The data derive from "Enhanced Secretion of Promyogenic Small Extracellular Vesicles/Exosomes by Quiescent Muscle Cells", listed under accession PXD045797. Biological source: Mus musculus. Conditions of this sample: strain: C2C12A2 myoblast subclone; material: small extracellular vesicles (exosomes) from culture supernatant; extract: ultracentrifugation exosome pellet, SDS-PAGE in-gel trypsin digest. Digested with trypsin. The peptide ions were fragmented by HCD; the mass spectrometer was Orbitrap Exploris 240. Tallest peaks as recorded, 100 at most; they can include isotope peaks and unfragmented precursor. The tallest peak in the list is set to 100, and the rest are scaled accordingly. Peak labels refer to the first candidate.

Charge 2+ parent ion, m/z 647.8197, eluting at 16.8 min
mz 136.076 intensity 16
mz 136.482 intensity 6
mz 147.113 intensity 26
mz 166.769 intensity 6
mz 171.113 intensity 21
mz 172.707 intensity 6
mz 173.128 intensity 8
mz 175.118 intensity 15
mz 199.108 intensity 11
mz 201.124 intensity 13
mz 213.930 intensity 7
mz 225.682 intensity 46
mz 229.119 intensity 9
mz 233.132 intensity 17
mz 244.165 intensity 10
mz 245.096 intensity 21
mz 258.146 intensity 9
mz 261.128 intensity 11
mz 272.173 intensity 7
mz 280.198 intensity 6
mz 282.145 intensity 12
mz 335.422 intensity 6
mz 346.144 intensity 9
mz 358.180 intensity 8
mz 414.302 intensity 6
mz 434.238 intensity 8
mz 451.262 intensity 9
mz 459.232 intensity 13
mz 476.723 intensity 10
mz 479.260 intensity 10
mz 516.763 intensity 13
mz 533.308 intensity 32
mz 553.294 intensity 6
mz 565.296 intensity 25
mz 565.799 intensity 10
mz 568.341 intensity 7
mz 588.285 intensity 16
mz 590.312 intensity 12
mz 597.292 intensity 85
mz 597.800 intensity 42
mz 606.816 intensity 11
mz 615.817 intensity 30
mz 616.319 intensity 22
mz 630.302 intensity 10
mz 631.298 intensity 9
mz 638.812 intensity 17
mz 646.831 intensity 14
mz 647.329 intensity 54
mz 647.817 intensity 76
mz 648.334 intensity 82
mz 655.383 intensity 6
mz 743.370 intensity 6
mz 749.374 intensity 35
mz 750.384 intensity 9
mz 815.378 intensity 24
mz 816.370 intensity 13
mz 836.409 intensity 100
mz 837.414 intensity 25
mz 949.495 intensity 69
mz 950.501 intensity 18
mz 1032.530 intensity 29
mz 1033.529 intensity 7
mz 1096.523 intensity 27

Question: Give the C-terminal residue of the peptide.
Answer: It is arginine (R).

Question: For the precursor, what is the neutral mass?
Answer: Applying (m/z − 1.00728) × 2 yields 1293.625 Da.

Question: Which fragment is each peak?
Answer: 175.118: y1 +R, 434.238: y4 +STA, 533.308: y5 +V, 749.374: y7 +TD, 836.409: y8 +S, 949.495: y9 +L, 1096.523: y10 +M[+15.9949], 597.292: y11++ +P, 199.108: b2 +TP, 346.144: b3 +M[+15.9949], 459.232: b4 +L, 1032.530: y10-CH4SO, 565.296: y11-CH4SO++, 588.285: y11-H2O++, 282.145: b3-CH4SO, 171.113: a2, 615.817: prec-CH4SO++, 638.812: prec-H2O++, 647.817: prec++, 173.128: int LS-CO, 201.124: int LS, 233.132: int M[+15.9949]L-CO, 245.096: int PM[+15.9949], 261.128: int M[+15.9949]L, 358.180: int PM[+15.9949]L, 565.799: y11-CH4SO++ 13C, 616.319: prec-CH4SO++ 13C, 837.414: y8 13C, 950.501: y9 13C, 1033.529: y10-CH4SO 13C

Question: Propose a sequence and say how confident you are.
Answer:
1. TPM[+15.9949]LSTDVSTAR, probability 0.99

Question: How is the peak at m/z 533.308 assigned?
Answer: m/z 533.308 is assigned as y5, that is, the last 5 residues (VSTAR), charge 1+.

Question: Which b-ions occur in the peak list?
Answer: b2, b3 and b4.

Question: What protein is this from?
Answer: Tenascin (Tnc, Q80YX1), residues 1335 to 1346.

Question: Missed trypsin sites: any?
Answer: No missed cleavages.